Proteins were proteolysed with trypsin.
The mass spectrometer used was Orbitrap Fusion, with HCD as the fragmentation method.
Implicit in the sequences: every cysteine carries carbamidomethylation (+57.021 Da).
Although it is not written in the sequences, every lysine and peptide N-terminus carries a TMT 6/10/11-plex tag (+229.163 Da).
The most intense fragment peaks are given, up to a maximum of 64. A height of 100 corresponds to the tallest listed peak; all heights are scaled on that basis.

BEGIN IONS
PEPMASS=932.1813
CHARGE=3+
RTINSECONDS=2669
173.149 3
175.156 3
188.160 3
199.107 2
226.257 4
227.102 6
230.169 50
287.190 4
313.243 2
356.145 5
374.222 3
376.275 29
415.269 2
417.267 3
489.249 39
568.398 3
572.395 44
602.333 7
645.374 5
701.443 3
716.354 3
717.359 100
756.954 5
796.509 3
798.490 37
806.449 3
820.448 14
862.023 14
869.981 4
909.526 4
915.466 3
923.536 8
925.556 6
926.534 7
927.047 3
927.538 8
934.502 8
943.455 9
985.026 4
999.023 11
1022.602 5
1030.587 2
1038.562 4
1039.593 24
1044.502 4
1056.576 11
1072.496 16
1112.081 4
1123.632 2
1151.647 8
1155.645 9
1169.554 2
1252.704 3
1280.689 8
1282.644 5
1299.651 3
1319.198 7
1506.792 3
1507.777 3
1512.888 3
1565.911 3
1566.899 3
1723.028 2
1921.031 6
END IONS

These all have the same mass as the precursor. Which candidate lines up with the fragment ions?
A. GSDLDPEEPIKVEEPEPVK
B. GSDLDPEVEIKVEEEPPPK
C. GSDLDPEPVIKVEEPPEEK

It is A, GSDLDPEEPIKVEEPEPVK. Looking at matched b and y ions, we get 27 for A, 9 for B and 9 for C.

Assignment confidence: confident, 99%
Fragment assignments: 376.275 -> y1, 572.395 -> y3, 701.443 -> y4, 798.490 -> y5, 927.538 -> y6, 1056.576 -> y7, 1155.645 -> y8, 1512.888 -> y9, 756.954 -> y9²⁺, 1723.028 -> y11, 862.023 -> y11²⁺, 926.534 -> y12²⁺, 1039.593 -> y14²⁺, 287.190 -> b1, 374.222 -> b2, 489.249 -> b3, 602.333 -> b4, 717.359 -> b5, 943.455 -> b7, 1072.496 -> b8, 1169.554 -> b9, 1282.644 -> b10, 820.448 -> b11²⁺, 869.981 -> b12²⁺, 934.502 -> b13²⁺, 999.023 -> b14²⁺, 1112.081 -> b16²⁺, 909.526 -> y6-H2O, 1038.562 -> y7-H2O, 1030.587 -> y14-H2O²⁺, 1044.502 -> a8, 199.107 -> int PE-CO, 227.102 -> int PE, 356.145 -> int PEE, 568.398 -> int PIK, 796.509 -> int PIKVE, 923.536 -> int PEEPIK, 925.556 -> int PIKVEE, 230.169 -> tag ion